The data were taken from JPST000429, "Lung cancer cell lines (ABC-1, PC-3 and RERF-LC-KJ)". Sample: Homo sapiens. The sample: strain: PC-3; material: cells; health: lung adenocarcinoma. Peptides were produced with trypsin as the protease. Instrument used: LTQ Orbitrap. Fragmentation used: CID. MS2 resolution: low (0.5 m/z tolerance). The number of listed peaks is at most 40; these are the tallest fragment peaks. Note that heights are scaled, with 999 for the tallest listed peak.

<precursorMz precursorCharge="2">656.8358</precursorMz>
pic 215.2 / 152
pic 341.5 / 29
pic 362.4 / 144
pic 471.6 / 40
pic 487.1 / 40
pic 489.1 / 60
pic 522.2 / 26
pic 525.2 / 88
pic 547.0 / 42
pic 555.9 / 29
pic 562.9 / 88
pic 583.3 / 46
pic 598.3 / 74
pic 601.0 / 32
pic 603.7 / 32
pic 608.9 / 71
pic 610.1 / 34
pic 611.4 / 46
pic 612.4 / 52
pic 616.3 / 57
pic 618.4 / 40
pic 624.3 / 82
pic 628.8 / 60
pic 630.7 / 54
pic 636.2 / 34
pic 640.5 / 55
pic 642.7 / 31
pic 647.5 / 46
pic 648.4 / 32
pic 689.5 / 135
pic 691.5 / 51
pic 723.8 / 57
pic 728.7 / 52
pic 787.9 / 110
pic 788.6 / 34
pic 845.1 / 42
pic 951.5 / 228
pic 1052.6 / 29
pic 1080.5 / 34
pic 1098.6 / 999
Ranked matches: {"MPPYTVVYFPV": 0.99}
Modified residues: none
Elemental formula: C66H93N11O15S
Theoretical neutral mass: 1311.6573 Da
Mass error: -0.2 ppm
Explained intensity: 58%
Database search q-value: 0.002
Protein match: Glutathione S-transferase P (GSTP1, P09211)
Position in protein: 1-11
Protein's organism: Homo sapiens
Termini: one end was not made by the enzyme
Order not shown by the fragments: M1-Y4, T5-V6, P10-V11
Assignments: y2 215.2 | y3 362.4 | y4 525.2 | y5 624.3 | b4 489.1 | b6 689.5 | b7 788.6 | b8 951.5 | b9 1098.6 | b9-H2O 1080.5